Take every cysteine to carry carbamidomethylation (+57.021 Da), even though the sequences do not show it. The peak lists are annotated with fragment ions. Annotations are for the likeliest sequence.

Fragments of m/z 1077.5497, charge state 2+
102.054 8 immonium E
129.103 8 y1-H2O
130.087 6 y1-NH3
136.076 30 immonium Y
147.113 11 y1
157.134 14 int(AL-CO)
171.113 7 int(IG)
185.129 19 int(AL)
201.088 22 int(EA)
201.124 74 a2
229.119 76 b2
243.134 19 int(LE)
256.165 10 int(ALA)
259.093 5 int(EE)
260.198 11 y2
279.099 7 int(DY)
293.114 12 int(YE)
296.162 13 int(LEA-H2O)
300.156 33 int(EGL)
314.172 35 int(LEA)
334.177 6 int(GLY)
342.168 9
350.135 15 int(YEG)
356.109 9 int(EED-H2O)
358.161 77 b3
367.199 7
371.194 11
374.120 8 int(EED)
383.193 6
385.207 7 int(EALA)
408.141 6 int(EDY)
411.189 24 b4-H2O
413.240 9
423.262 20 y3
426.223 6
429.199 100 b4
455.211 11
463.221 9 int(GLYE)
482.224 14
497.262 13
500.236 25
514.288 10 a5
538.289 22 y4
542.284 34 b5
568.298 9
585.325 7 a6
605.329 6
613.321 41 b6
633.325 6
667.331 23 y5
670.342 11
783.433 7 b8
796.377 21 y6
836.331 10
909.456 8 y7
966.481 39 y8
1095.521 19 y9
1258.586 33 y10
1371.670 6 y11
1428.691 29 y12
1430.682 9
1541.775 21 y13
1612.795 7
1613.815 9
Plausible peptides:
1. DLEALAIGLYEGLEEDYLK, 99%
Mods: none; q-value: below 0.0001; Protein: Tryptophanase (tnaA, A0AAE6M6Z0); Precursor neutral mass: 2153.085 Da; Residues the ladder does not order: D1-L2

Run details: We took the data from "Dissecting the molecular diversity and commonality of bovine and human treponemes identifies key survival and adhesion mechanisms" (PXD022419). Enzyme used for proteolysis: trypsin. MS used: Q Exactive.